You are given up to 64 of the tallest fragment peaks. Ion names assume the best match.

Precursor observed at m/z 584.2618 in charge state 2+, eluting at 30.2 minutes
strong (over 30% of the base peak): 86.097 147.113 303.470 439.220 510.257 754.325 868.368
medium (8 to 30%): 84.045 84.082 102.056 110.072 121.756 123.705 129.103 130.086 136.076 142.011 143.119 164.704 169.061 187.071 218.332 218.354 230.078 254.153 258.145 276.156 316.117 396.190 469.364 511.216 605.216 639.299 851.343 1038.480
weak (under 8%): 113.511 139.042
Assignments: 84.045 immonium E-H2O, 84.082 immonium K-NH3, 86.097 immonium L/I, 102.056 a1, 129.103 y1-H2O, 130.086 y1-NH3, 136.076 immonium Y, 147.113 y1, 169.061 b2-H2O, 187.071 b2, 230.078 int ND, 258.145 y2-H2O, 276.156 y2, 316.117 int DEA, 396.190 b4-H2O, 439.220 y3, 510.257 y4, 511.216 b5-H2O, 639.299 y5, 754.325 y6, 851.343 y7-NH3, 868.368 y7, 1038.480 y9
Sequence: EGLNDEAYEK (high)
Mods: none; Chemical formula: C49H74N12O21; Calculated mass: 1166.5091 Da; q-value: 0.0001; Protein match: RE39629p (Dmel\CG7519, Q9VP29); Location: 139-148; Order taken from the database: none

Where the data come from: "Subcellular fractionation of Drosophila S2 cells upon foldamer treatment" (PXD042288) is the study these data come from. The sample analysed here came from Drosophila melanogaster. Sample details: material: cultured cells; medium: Schneider's Drosophila medium; time: 48 h. enzyme=trypsin. Run on Q Exactive HF, fragmented with HCD.